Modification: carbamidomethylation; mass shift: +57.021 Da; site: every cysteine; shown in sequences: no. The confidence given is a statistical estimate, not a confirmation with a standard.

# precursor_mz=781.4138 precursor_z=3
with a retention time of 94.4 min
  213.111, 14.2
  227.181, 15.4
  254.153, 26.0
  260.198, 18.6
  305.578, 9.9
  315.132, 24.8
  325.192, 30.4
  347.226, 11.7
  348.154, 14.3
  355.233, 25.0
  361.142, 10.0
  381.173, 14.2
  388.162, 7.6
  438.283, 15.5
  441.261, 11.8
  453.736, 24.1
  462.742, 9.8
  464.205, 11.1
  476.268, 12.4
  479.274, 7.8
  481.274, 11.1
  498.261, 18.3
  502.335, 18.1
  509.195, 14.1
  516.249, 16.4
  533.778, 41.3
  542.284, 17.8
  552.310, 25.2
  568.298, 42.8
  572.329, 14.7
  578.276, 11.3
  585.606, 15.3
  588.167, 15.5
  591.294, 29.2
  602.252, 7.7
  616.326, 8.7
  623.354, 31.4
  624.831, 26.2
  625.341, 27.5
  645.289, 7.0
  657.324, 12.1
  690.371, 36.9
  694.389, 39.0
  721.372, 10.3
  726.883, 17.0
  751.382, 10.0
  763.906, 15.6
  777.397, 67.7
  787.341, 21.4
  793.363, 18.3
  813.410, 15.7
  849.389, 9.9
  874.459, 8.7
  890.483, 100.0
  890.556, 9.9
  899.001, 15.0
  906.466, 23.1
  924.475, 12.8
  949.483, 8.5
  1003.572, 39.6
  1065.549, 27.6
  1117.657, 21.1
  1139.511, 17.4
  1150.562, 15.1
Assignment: (+26)-INAINAATEAACLILSVDETVK
Certainty: 85%
Alternative assignments: anything else, probability 15%
Mods: an acetaldehyde adduct on the N-terminus
Theoretical neutral mass: 2341.2199 Da
Error: -0.1 ppm
Matched intensity: 38%
Cleavages seen: 13 of 21
Ion assignments:
254.153 → b(2)
325.192 → b(3)
347.226 → y(3)
476.268 → y(4)
552.310 → b(5)
591.294 → y(5)
623.354 → b(6)
690.371 → y(6)
694.389 → b(7)
777.397 → y(7)
890.483 → y(8)
906.466 → b(9)-H2O
924.475 → b(9)
1003.572 → y(9)

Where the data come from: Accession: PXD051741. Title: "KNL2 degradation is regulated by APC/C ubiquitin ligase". organism=Arabidopsis thaliana. The sample: extract: IgG bead affinity purification, in-gel tryptic digest. Enzyme used for proteolysis: trypsin. The instrument was maXis.